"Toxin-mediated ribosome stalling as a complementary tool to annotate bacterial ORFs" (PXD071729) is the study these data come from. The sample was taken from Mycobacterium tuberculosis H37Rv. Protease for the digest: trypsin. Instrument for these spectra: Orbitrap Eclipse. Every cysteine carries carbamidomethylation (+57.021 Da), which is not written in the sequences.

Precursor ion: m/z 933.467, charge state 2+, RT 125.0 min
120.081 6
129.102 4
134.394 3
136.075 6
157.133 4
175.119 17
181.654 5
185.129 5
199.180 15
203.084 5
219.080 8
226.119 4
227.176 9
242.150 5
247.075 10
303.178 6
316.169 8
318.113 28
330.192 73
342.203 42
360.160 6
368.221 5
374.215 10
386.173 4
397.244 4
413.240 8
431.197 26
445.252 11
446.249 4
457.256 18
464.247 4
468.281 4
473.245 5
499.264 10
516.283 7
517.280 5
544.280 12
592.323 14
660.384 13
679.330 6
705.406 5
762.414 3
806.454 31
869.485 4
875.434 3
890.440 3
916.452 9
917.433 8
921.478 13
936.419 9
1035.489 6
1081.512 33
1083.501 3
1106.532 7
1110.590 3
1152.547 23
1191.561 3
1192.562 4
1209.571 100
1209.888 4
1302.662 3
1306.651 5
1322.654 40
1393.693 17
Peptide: LLDMALGACDTLFAAQR, 0.99
Calculated monoisotopic mass: 1864.9175 Da
Cleavages seen: 15 of 16
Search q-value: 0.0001
Measured neutral mass: 1864.919 Da
Residues the ladder does not order: none
Ions assigned:
120.081 6 imm. F
129.102 4 ?
134.394 3 ?
136.075 6 ?
157.133 4 AL-CO internal
175.119 17 y1
181.654 5 ?
185.129 5 AL internal
199.180 15 a2
203.084 5 MA internal
219.080 8 DM-CO internal
226.119 4 ?
227.176 9 b2
242.150 5 ALG internal
247.075 10 DM internal
303.178 6 y2
316.169 8 MAL internal
318.113 28 DMA internal
330.192 73 ?
342.203 42 b3
360.160 6 LDM internal
368.221 5 ?
374.215 10 y3
386.173 4 ?
397.244 4 ?
413.240 8 ?
431.197 26 LDMA internal
445.252 11 y4
446.249 4 ?
457.256 18 ?
464.247 4 ?
468.281 4 ?
473.245 5 b4
499.264 10 ?
516.283 7 a5
517.280 5 ?
544.280 12 b5
592.323 14 y5
660.384 13 ?
679.330 6 ?
705.406 5 y6
762.414 3 ?
806.454 31 y7
869.485 4 ?
875.434 3 ?
890.440 3 ?
916.452 9 ?
917.433 8 ?
921.478 13 y8
936.419 9 ?
1035.489 6 ?
1081.512 33 y9
1083.501 3 ?
1106.532 7 ?
1110.590 3 ?
1152.547 23 y10
1191.561 3 y11-H2O
1192.562 4 y11-H2O 13C
1209.571 100 y11
1209.888 4 ?
1302.662 3 ?
1306.651 5 ?
1322.654 40 y12
1393.693 17 y13